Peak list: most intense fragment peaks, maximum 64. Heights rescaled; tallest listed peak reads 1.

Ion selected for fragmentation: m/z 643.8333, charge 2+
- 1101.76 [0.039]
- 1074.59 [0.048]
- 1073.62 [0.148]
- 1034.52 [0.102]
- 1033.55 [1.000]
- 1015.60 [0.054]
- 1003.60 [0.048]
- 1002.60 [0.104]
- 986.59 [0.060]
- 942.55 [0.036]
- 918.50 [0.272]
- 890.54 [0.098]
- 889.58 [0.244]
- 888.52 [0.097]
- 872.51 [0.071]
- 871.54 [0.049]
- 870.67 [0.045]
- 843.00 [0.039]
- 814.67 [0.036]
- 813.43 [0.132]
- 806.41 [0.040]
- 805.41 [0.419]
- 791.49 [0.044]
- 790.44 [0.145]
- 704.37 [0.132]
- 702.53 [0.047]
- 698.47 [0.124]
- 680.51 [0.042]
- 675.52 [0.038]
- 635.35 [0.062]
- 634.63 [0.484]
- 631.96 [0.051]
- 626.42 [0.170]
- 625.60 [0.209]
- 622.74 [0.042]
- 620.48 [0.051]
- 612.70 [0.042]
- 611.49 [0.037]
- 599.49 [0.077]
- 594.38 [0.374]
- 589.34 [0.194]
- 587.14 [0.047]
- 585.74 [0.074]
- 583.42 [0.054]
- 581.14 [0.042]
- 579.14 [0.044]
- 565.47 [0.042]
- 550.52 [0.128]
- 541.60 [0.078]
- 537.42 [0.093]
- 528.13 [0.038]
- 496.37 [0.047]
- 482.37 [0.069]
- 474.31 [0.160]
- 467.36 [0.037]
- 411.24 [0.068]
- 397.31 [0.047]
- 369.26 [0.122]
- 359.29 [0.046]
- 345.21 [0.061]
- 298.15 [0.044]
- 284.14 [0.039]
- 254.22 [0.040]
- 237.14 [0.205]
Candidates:
1. (+26)-VKDLTDDELGR, 0.75
Neutral mass: 1285.652 Da
Labelled peaks: 237.14 is b2-17; 254.22 is b2; 345.21 is y3; 369.26 is b3; 474.31 is y4; 482.37 is b4; 565.47 is b5-18; 583.42 is b5; 589.34 is y5; 634.63 is precursor-18^2+; 698.47 is b6; 704.37 is y6; 805.41 is y7; 806.41 is y7 iso1; 813.43 is b7; 918.50 is y8; 942.55 is b8; 1015.60 is y9-18; 1033.55 is y9; 1034.52 is y9 iso1

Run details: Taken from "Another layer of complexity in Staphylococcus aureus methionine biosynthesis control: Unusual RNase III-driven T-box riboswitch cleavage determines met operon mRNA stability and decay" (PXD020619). Sample species: Staphylococcus aureus subsp. aureus str. Newman. The peptides come from proteins digested with trypsin. Tandem mass spectra were obtained by CID. Fragment masses are of low resolution, good to about 0.5 m/z.